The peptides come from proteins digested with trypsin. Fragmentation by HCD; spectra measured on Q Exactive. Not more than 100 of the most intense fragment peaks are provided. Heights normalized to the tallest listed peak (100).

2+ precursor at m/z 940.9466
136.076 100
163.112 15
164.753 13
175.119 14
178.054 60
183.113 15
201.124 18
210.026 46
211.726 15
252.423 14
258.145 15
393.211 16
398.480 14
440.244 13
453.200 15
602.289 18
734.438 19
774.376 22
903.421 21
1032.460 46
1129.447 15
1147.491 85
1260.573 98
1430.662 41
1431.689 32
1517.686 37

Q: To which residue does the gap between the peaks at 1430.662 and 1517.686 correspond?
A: Gap: 87.024 | Match: serine (S) | Residue mass: 87.032

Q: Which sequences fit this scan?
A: VTYSGLLDEETAYTYR
Confidence in the match: 99%
Could also be: -

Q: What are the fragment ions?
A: 175.119 y1 | 602.289 y4 | 774.376 y6 | 903.421 y7 | 1032.460 y8 | 1147.491 y9 | 1260.573 y10 | 1430.662 y12 | 1517.686 y13 | 201.124 b2 | 183.113 b2-H2O | 258.145 internal SGL | 136.076 imm(Y)

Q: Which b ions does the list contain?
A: b2.

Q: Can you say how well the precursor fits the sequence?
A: The theoretical value, m/z 940.9493, yields a relative error of -2.8 ppm.

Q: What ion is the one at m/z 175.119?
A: m/z 175.119: y1, the last residue (R), charge 1+.